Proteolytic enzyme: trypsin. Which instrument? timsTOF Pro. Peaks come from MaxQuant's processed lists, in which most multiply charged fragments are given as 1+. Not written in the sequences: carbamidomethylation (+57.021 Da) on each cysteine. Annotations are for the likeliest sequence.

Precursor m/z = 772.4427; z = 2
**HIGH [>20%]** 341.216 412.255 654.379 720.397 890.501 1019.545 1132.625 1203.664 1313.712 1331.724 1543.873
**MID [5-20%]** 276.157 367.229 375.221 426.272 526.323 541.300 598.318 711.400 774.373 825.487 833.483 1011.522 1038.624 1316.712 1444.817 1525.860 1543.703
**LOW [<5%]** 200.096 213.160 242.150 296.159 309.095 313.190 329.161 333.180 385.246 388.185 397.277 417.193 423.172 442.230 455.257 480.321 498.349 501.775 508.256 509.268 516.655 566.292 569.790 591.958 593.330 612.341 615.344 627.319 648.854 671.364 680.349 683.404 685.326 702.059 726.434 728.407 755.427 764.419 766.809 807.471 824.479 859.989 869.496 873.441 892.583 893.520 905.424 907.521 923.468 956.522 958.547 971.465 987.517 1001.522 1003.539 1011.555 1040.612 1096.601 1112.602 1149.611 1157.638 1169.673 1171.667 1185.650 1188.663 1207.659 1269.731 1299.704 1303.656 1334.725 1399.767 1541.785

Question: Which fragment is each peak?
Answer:
276.157	y2 +EK
375.221	y3 +V
720.397	y5 +K[hydroxyisobutyryl]M
833.483	y6 +L
890.501	y7 +G
1019.545	y8 +E
1132.625	y9 +L
1203.664	y10 +A
1331.724	y11 +Q
1444.817	y12 +L
213.160	b2 +VL
341.216	b3 +Q
412.255	b4 +A
654.379	b6 +LE
711.400	b7 +G
824.479	b8 +L
1038.624	b9 +K[hydroxyisobutyryl]
1169.673	b10 +M
1001.522	y8-H2O
1185.650	y10-H2O
593.330	y10-H2O++
1313.712	y11-H2O
807.471	b8-NH3
683.404	a7
1543.873	precursor
242.150	internal LQ
385.246	internal GLK[hydroxyisobutyryl]
426.272	internal LQAL
442.230	internal QALE

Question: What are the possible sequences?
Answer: VLQALEGLK[hydroxyisobutyryl]MVEK
Posterior probability: 0.90
Other contenders: none

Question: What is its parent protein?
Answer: Small ribosomal subunit protein eS19 (Rps19, Q9CZX8), residues 103 to 115.

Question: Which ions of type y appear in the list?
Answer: y2, y3, y5, y6, y7, y8, y9, y10, y11 and y12.

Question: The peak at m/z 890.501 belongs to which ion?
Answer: That's y7 at m/z 890.501, in other words the last 7 residues (GLKMVEK), charge 1+.

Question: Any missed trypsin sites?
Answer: No, none.